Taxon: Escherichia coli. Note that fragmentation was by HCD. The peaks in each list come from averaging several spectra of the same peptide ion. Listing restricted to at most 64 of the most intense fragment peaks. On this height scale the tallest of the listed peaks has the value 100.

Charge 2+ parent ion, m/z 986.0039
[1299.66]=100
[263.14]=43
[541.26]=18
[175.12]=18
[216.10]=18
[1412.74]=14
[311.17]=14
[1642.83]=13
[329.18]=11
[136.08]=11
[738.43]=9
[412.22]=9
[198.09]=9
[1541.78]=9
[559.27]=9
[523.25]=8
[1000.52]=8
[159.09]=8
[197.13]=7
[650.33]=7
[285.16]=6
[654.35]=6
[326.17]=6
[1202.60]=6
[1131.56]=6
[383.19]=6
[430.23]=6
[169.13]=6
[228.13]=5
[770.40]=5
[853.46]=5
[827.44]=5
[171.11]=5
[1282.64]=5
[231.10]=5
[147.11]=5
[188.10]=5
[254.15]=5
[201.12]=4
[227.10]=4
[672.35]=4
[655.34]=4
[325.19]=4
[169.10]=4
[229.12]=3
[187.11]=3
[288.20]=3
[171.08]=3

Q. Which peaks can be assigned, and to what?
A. 175.12 [y1 +R], 288.20 [y2 +I], 738.43 [y6], 853.46 [y7 +D], 1000.52 [y8 +F], 1131.56 [y9 +M], 1202.60 [y10 +A], 1299.66 [y11 +P], 650.33 [y11^2+], 1412.74 [y12 +L], 1541.78 [y13 +E], 1642.83 [y14 +T], 216.10 [b2 +NT], 329.18 [b3 +I], 430.23 [b4 +T], 559.27 [b5 +E], 672.35 [b6 +L], 198.09 [b2-H2O], 311.17 [b3-H2O], 412.22 [b4-H2O], 541.26 [b5-H2O], 654.35 [b6-H2O], 655.34 [b6-NH3], 188.10 [a2], 169.10 [int. PA], 231.10 [int. TE]

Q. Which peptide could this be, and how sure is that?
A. NTITELPAMFDELAHIR
Estimated confidence: secure, 99%
Alternatives: n/a

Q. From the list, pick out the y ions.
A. y1, y2, y6, y7, y8, y9, y10, y11, y12, y13 and y14.

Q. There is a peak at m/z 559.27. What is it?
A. The signal at m/z 559.27 is annotated b5: the first 5 residues (NTITE), charge 1+.